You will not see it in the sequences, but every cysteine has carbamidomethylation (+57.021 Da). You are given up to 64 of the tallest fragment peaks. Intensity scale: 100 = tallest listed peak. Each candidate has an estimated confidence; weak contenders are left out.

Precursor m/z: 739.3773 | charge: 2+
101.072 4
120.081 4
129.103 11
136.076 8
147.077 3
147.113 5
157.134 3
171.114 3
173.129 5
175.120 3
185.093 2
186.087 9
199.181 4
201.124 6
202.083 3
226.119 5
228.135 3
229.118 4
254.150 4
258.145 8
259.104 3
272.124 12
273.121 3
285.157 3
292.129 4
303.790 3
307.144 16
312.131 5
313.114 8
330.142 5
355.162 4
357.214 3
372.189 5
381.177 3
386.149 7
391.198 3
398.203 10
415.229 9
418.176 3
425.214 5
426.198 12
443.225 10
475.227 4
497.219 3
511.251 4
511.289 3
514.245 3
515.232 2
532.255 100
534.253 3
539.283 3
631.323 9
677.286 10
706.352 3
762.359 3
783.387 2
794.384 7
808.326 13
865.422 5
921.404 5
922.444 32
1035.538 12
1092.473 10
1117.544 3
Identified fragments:
- 147.113: y1
- 307.144: y2
- 532.255: y4
- 631.323: y5
- 794.384: y6
- 865.422: y7
- 922.444: y8
- 1035.538: y9
- 186.087: b2
- 273.121: b3
- 330.142: b4
- 443.225: b5
- 129.103: y1-18
- 418.176: y3-17
- 514.245: y4-18
- 515.232: y4-17
- 312.131: b4-18
- 313.114: b4-17
- 425.214: b5-18
- 426.198: b5-17
- 539.283: b6-17
- 415.229: a5
- 171.114: internal GL
- 202.083: internal NS
- 226.119: internal PQ
- 258.145: internal SGL
- 259.104: internal NSG
- 292.129: internal GAY
- 372.189: internal NSGL
- 386.149: internal PQC
- 391.198: internal GAYV
- 101.072: imm Q
- 136.076: imm Y
Proposed peptide: ANSGLIGAYVPQCK (very high, 99%)
Modifications: only the fixed ones | Mass error: +0.4 ppm | Share of listed intensity explained: 69% | Observed mass: 1476.740 Da | Order not shown by the fragments: A1-N2, P11-Q12

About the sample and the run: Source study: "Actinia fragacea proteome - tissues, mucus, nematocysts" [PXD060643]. Sample species: Actinia fragacea. Cleaved with trypsin. The measurements used Q Exactive HF as the mass spectrometer and HCD for fragmentation.